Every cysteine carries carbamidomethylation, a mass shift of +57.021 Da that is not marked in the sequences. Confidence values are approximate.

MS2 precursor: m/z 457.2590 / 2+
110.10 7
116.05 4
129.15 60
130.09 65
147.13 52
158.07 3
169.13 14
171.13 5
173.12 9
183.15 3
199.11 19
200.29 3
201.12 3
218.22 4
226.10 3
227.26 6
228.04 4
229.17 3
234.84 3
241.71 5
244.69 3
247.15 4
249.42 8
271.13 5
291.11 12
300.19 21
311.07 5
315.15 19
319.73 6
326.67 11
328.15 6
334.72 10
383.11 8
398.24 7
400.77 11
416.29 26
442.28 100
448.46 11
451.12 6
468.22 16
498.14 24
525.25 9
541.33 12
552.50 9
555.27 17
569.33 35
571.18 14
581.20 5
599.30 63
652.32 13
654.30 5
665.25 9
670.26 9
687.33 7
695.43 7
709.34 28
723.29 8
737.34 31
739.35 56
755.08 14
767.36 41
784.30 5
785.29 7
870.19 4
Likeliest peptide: KAGSPGTPAK, probability 0.98
PTMs: none
Explained intensity: 41%
Backbone bonds with an ion: 5 of 9
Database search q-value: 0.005
Annotation: 129.15 -> y(1)-H2O, 130.09 -> y(1)-NH3, 147.13 -> y(1), 183.15 -> b(2)-NH3, 201.12 -> y(2)-NH3, 218.22 -> y(2), 300.19 -> b(7)++, 315.15 -> y(3), 398.24 -> y(4)-H2O, 416.29 -> y(4), 448.46 -> precursor-H2O++, 498.14 -> b(6), 581.20 -> b(7)-H2O, 599.30 -> b(7), 767.36 -> b(9), 785.29 -> y(9)

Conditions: Proteolysis was carried out with trypsin. Instrument | Orbitrap Fusion Lumos. Fragments were measured at unit resolution, so match them within 0.5 m/z.